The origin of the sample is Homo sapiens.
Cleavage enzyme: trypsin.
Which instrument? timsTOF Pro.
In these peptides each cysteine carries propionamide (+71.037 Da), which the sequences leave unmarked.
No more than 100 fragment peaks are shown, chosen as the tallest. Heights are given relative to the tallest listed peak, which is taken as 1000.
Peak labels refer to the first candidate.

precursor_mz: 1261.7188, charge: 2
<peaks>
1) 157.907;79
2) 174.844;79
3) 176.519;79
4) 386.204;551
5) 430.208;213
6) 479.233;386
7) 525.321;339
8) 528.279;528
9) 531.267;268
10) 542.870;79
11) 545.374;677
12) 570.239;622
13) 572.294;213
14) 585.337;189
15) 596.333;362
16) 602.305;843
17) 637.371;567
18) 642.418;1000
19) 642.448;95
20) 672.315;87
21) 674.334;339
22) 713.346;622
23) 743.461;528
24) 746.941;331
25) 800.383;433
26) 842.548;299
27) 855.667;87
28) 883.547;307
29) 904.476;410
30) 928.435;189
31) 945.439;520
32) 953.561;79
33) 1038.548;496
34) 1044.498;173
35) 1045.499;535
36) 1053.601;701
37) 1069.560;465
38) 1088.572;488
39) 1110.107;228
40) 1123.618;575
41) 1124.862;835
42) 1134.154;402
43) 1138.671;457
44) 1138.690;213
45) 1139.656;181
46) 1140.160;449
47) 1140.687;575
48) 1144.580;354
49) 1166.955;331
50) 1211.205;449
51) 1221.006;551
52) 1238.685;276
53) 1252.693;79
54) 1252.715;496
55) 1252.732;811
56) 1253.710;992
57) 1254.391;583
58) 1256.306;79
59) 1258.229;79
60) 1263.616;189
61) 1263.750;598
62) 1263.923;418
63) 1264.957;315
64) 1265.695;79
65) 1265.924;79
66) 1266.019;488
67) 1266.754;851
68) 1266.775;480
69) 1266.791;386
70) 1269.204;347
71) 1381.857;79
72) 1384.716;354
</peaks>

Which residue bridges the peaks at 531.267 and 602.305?
A residue mass of 71.037, that of alanine (A), matches the observed gap of 71.038.

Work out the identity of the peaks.
545.37 y5, 642.42 y6 +P, 743.46 y7 +T, 842.55 y8 +V, 1138.69 y11 +PAQ, 1266.78 y12 +K, 1140.16 y22++, 1211.21 y24++ +AA, 531.27 b5, 602.31 b6 +A, 945.44 b10, 1044.50 b11 +V, 953.56 y9-NH3, 928.44 b10-NH3, 1123.62 b23-NH3++, 1252.72 precursor-H2O++

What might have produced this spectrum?
TAACLAAGNTVVIKPAQVTPLTALK (prob. 99%)

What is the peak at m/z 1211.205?
The signal at m/z 1211.205 corresponds to y24++, namely the last 24 residues (AACLAAGNTVVIKPAQVTPLTALK), charge 2+.

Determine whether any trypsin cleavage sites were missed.
Zero.

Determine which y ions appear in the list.
y5, y6, y7, y8, y11, y12, y22 and y24.

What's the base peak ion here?
That's y6 at m/z 642.418, in other words the last 6 residues (PLTALK), charge 1+.